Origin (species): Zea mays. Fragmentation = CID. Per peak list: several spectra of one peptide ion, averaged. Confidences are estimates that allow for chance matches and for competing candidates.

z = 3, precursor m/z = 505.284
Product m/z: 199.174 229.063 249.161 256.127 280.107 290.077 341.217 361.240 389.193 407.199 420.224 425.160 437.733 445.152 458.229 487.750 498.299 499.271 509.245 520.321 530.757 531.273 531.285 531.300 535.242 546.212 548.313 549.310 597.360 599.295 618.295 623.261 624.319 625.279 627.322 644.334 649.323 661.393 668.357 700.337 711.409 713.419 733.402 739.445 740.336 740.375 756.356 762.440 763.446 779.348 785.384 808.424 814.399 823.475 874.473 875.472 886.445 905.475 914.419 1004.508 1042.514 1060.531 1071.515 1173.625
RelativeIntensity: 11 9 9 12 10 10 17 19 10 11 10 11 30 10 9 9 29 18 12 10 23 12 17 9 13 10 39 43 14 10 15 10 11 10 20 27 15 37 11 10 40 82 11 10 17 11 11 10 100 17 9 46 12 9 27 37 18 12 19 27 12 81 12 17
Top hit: LLNLGEYNVHLTK
ID confidence: 99%
Also possible: nothing close
Share of listed intensity explained: 27%
Bond coverage: 8 of 12
Order taken from the database: G5-E6, L11-K13
Labelled peaks: 361.240 [y3] | 498.299 [y4] | 597.360 [y5] | 711.409 [y6] | 874.473 [y7] | 437.733 [y7(2+)] | 1060.531 [y9] | 1173.625 [y10] | 644.334 [y11(2+)] | 341.217 [b3] | 1042.514 [y9-18] | 199.174 [a2] | 499.271 [prec-18(3+)]